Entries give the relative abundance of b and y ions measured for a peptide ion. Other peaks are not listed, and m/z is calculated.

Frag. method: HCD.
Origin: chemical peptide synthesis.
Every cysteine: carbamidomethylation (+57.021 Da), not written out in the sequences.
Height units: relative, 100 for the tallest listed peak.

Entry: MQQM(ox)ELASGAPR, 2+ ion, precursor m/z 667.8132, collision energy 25
(175.119; 4) y1
(260.106; 77) b2
(272.172; 59) y2
(343.209; 12) y3
(388.165; 26) b3
(400.230; 33) y4
(474.234; 1) y9++
(487.262; 68) y5
(535.200; 15) b4
(538.264; 69) y10++
(558.299; 77) y6
(602.293; 30) y11++
(664.243; 16) b5
(671.383; 42) y7
(777.327; 13) b6
(800.426; 47) y8
(848.364; 13) b7
(935.396; 7) b8
(947.461; 55) y9
(992.418; 4) b9
(1063.455; 16) b10
(1075.520; 100) y10
(1203.579; 4) y11

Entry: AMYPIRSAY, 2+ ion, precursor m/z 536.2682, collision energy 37
(182.081; 13) y1
(203.085; 14) b2
(253.118; 7) y2
(353.698; 20) y6++
(496.251; 9) y4
(609.336; 16) y5
(706.388; 100) y6
(869.452; 28) y7

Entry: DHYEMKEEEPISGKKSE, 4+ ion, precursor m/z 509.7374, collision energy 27
(148.060; 38) y1
(253.093; 44) b2
(274.656; 5) y5++
(318.172; 25) y6++
(363.187; 10) y3
(416.156; 11) b3
(423.240; 28) y8++
(454.237; 8) y12+++
(467.192; 6) b7++
(487.761; 5) y9++
(497.917; 35) y13+++
(531.714; 12) b8++
(545.199; 30) b4
(548.304; 23) y5
(552.283; 12) y10++
(595.285; 38) y15+++
(596.235; 78) b9++
(616.804; 25) y11++
(630.296; 8) b16+++
(635.336; 100) y6
(644.761; 49) b10++
(676.240; 14) b5
(680.851; 7) y12++
(701.303; 6) b11++
(746.372; 3) y13++
(748.420; 4) y7
(804.334; 3) b6
(845.473; 6) y8

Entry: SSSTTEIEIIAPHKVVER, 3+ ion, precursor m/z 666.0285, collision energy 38
(175.071; 18) b2
(175.119; 24) y1
(304.162; 2) y2
(384.230; 23) y6++
(403.230; 8) y3
(432.756; 31) y7++
(468.275; 14) y8++
(502.298; 18) y4
(524.817; 12) y9++
(581.359; 12) y10++
(630.393; 23) y5
(645.880; 17) y11++
(702.422; 8) y12++
(766.943; 6) y13++
(767.452; 16) y6
(817.467; 5) y14++
(835.368; 2) b8
(864.505; 100) y7
(935.542; 66) y8
(1048.626; 50) y9
(1161.710; 19) y10
(1290.753; 22) y11
(1403.837; 6) y12

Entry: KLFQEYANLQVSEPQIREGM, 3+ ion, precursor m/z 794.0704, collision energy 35
(150.058; 5) y1
(207.080; 2) y2
(242.186; 3) b2
(415.713; 30) y7++
(440.732; 4) b7++
(492.223; 15) y4
(497.753; 6) b8++
(517.313; 3) b4
(554.295; 13) b9++
(605.308; 12) y5
(646.356; 9) b5
(667.859; 2) b11++
(711.375; 3) b12++
(733.366; 8) y6
(809.419; 11) b6
(830.419; 100) y7
(880.456; 14) b7
(959.461; 9) y8
(994.499; 29) b8
(1046.494; 39) y9
(1107.583; 11) b9
(1145.562; 17) y10
(1235.642; 6) b10
(1273.620; 3) y11

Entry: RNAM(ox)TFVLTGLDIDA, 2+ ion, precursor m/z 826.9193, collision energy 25
(205.082; 21) y2
(318.166; 16) y3
(433.193; 13) y4
(475.250; 22) b8++
(489.224; 8) b4
(525.774; 41) b9++
(554.284; 16) b10++
(603.298; 8) y6
(610.826; 29) b11++
(668.340; 78) b12++
(704.346; 19) y7
(724.882; 14) b13++
(737.340; 28) b6
(782.395; 18) b14++
(817.430; 35) y8
(836.408; 82) b7
(949.492; 100) b8
(1050.540; 48) b9
(1107.562; 37) b10
(1220.646; 21) b11
(1335.673; 58) b12

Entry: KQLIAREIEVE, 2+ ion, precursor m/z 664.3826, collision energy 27
(148.060; 19) y1
(247.129; 23) y2
(257.161; 11) b2
(370.245; 11) b3
(376.171; 4) y3
(420.259; 3) b7++
(476.801; 11) b8++
(483.329; 7) b4
(541.322; 77) b9++
(554.366; 2) b5
(590.856; 100) b10++
(600.335; 4) y10++
(710.467; 3) b6
(774.399; 5) y6
(839.510; 3) b7
(845.436; 24) y7
(952.594; 12) b8
(958.520; 25) y8
(1071.604; 57) y9
(1081.636; 23) b9
(1180.705; 5) b10
(1199.663; 32) y10

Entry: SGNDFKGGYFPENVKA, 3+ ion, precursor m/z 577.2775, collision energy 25
(145.061; 10) b2
(218.150; 6) y2
(259.104; 3) b3
(329.182; 84) y6++
(374.131; 5) b4
(402.716; 19) y7++
(431.261; 5) y4
(463.704; 5) b9++
(521.199; 4) b5
(537.238; 4) b10++
(560.304; 8) y5
(605.317; 3) y11++
(649.294; 2) b6
(657.357; 100) y6
(678.851; 10) y12++
(736.364; 11) y13++
(756.841; 1) b14++
(763.337; 6) b8
(793.386; 16) y14++
(804.425; 7) y7
(821.897; 7) y15++
(926.400; 38) b9
(1073.469; 12) b10
(1081.531; 2) y10

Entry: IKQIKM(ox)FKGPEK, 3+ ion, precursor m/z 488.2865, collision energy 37
(147.113; 42) y1
(242.186; 28) b2
(370.245; 37) b3
(373.208; 31) y3
(426.718; 6) y7++
(430.230; 100) y4
(490.765; 14) y8++
(547.307; 8) y9++
(558.325; 30) y5
(611.337; 10) y10++
(675.384; 15) y11++
(705.393; 35) y6
(852.428; 19) y7
(980.523; 15) y8
(1093.607; 5) y9

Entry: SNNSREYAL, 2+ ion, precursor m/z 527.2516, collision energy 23
(132.102; 66) y1
(202.082; 43) b2
(203.139; 69) y2
(316.125; 4) b3
(344.654; 2) b6++
(366.202; 6) y3
(403.157; 2) b4
(426.186; 20) b7++
(461.704; 69) b8++
(483.736; 7) y8++
(495.245; 2) y4
(559.258; 9) b5
(651.346; 9) y5
(688.301; 20) b6
(738.378; 24) y6
(851.364; 89) b7
(852.421; 74) y7
(922.401; 100) b8
(966.464; 1) y8

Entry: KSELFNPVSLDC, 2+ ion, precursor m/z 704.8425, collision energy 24
(179.048; 60) y1
(294.075; 100) y2
(345.177; 3) b3
(407.159; 20) y3
(408.716; 4) b7++
(458.261; 10) b4
(494.192; 37) y4
(501.766; 6) b9++
(593.260; 2) y5
(605.329; 20) b5
(615.822; 5) b11++
(690.313; 46) y6
(719.372; 32) b6
(804.356; 11) y7
(816.425; 2) b7
(915.493; 45) b8
(951.424; 2) y8
(1002.525; 17) b9
(1115.609; 30) b10
(1230.636; 25) b11

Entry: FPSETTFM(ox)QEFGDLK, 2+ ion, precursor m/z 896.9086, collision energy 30
(147.113; 40) y1
(245.128; 42) b2
(260.197; 85) y2
(332.160; 26) b3
(375.224; 11) y3
(432.245; 38) y4
(461.203; 34) b4
(562.251; 20) b5
(579.314; 43) y5
(663.298; 15) b6
(708.356; 25) y6
(774.848; 5) y13++
(810.367; 9) b7
(823.374; 100) y14++
(836.415; 28) y7
(957.402; 5) b8
(983.450; 34) y8
(1085.461; 3) b9
(1130.519; 43) y9
(1214.503; 15) b10
(1231.566; 37) y10
(1332.614; 48) y11
(1461.657; 14) y12
(1533.620; 14) b13
(1548.689; 38) y13

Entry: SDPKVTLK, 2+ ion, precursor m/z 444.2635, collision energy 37
(147.113; 52) y1
(203.066; 22) b2
(260.197; 21) y2
(294.708; 3) y5++
(300.119; 1) b3
(343.234; 100) y6++
(361.245; 39) y3
(460.313; 59) y4
(527.282; 4) b5
(588.408; 57) y5
(628.330; 4) b6
(685.461; 38) y6

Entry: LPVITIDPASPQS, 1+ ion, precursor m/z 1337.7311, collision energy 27
(211.144; 4) b2
(234.108; 2) y2
(310.213; 31) b3
(331.161; 60) y3
(418.193; 16) y4
(423.297; 21) b4
(524.344; 29) b5
(586.283; 97) y6
(637.428; 18) b6
(701.310; 32) y7
(752.455; 100) b7
(814.394; 4) y8
(849.508; 2) b8
(915.442; 6) y9
(920.545; 18) b9
(1007.577; 41) b10
(1028.526; 5) y10
(1224.647; 3) y12
(1232.688; 6) b12